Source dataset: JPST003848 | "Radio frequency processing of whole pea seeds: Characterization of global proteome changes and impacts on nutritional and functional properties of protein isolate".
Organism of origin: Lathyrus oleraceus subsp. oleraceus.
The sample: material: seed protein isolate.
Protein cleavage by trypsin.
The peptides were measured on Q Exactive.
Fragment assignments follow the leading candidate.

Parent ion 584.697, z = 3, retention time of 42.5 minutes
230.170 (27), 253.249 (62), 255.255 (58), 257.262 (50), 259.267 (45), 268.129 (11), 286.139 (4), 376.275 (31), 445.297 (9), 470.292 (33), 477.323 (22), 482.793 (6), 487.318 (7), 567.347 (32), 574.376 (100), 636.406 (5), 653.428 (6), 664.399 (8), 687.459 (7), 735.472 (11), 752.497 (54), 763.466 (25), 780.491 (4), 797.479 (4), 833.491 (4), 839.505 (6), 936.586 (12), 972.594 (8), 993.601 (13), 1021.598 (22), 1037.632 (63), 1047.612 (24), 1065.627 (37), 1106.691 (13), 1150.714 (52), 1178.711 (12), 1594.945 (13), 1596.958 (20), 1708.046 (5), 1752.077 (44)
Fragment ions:
574.376 → y3+
1037.632 → a8+
752.497 → a5+
1150.714 → y9-H2O+
1752.077 → precursor+
1065.627 → b8+
470.292 → b2-NH3+
567.347 → b3-NH3+
376.275 → y1+
230.170 → cleaved tag
763.466 → b5-NH3+
1047.612 → b8-H2O+
477.323 → y2+
1178.711 → b9+
268.129 → int. PST-H2O
972.594 → y7+
664.399 → b4-NH3+
687.459 → y4+
487.318 → b2+
482.793 → b7++
780.491 → b5+
286.139 → int. PST
Likeliest peptide: (+229.16)-TRPPVPSTIPTK(+229.16) [0.99]
Modified residues: a TMT 6/10/11-plex tag on the N-terminus and a TMT 6/10/11-plex tag on K12; Elemental formula: C74[13C]8H140N18[15N]2O21; Share of listed intensity explained: 63%; Cleavages seen: 7 of 11; Precursor neutral mass: 1751.069 Da; Residues the ladder does not order: T1-R2, P3-V5, P6-S7